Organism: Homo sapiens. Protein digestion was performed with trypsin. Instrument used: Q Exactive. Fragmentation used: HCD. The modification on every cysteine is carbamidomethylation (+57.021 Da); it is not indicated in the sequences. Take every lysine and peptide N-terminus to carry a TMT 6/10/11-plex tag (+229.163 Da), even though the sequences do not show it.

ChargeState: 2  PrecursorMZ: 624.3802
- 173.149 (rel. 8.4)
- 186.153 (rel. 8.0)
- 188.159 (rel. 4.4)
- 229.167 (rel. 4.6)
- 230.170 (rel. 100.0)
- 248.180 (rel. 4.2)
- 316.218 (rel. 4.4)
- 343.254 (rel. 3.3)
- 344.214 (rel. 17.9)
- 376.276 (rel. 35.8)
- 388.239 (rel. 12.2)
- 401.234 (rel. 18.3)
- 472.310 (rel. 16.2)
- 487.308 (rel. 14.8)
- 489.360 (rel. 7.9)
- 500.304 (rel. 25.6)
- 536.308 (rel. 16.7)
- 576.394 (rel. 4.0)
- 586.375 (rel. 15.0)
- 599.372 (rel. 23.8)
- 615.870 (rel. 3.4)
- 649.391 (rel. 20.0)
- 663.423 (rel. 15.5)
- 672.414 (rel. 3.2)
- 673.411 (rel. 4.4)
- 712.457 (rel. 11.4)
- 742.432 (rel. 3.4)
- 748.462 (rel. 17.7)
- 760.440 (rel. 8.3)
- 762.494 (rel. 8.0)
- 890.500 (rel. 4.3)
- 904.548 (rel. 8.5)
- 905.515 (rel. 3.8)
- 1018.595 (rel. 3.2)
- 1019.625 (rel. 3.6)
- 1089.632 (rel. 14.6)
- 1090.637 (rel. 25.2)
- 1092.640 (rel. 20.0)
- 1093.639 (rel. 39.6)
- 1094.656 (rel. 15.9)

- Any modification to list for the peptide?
  No, nothing to report.

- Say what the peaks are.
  {"376.276": "y1", "536.308": "y2", "649.391": "y3", "748.462": "y4", "904.548": "y6", "344.214": "b1", "401.234": "b2", "500.304": "b3", "599.372": "b4", "712.457": "b5", "316.218": "a1", "472.310": "a3", "615.870": "prec-NH3^2+", "230.170": "tag ion"}

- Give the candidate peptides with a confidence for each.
  NGVVLCK, 99%
Further peaks fit a co-eluting peptide: GTVVSSIK (2+), giving b2 388.239, b3 487.308, y2 489.360, y3 576.394, b4 586.375, y4 663.423, b5 673.411, b6 760.440, y5 762.494